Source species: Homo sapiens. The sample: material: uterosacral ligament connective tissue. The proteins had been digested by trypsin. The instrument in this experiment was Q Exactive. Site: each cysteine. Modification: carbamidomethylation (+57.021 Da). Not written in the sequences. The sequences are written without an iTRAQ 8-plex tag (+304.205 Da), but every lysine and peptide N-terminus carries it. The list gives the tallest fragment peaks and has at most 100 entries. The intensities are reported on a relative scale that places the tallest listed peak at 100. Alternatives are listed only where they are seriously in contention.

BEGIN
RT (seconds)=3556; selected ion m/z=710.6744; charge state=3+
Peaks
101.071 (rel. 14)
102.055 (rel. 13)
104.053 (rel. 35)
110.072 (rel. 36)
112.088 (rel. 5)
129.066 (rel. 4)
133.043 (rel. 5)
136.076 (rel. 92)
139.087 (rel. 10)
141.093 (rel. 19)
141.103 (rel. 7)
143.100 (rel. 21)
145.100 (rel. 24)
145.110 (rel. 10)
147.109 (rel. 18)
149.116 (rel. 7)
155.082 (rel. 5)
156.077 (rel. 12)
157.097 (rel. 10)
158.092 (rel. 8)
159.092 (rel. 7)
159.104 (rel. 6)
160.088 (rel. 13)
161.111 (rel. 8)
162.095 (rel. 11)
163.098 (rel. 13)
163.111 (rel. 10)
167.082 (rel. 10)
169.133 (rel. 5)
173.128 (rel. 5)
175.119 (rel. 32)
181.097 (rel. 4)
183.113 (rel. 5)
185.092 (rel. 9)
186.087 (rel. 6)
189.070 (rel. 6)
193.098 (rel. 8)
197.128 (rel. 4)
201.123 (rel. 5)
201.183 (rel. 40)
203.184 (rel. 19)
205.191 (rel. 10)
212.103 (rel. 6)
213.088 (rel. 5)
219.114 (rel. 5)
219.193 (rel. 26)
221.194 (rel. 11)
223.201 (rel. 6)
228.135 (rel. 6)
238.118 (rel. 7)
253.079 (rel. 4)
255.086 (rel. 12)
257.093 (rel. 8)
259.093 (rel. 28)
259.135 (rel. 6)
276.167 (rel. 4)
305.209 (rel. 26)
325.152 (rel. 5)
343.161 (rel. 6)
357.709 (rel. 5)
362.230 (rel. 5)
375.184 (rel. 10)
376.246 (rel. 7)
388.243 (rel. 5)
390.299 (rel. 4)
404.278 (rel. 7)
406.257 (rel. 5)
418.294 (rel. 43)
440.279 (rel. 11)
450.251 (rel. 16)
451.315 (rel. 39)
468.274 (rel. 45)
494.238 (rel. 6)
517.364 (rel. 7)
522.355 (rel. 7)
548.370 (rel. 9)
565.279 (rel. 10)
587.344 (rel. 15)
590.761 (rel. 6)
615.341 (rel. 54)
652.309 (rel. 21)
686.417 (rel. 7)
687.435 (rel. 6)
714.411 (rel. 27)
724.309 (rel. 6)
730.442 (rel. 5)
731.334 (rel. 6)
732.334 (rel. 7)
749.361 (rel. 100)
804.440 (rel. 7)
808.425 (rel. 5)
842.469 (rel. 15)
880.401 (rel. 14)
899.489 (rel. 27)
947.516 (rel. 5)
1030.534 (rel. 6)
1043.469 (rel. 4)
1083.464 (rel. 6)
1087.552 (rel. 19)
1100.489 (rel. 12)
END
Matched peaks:
175.12,y1 +R
276.17,y2 +T
494.24,y4 +SM
565.28,y5 +A
652.31,y6 +S
749.36,y7 +P
375.18,y7++
880.40,y8 +M
1043.47,y9 +Y
1100.49,y10 +G
468.27,b1 +Y
615.34,b2 +F
714.41,b3 +V
842.47,b4 +Q
899.49,b5 +G
1030.53,b6 +M
1087.55,b7 +G
158.09,y1-NH3
259.14,y2-NH3
732.33,y7-NH3
1083.46,y10-NH3
440.28,a1
587.34,a2
686.42,a3
157.10,int PS-CO
167.08,int PS-H2O
185.09,int PS
186.09,int QG
189.07,int GM
228.14,int VQ
343.16,int PSAS
101.07,Imm-Q
104.05,Imm-M
112.09,Imm-R-NH3
136.08,Imm-Y
Peptide call: YFVQGMGYMPSASMTR, 99%
Calculated mass: 2129.0051 Da; Backbone bonds with an ion: 14 of 15; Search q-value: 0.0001; Protein match: Protein NDRG1 (NDRG1, Q92597); Location: 307-322; Organism: Homo sapiens; Observed mass: 2129.001 Da; Residues whose order the peaks leave open: S13-M14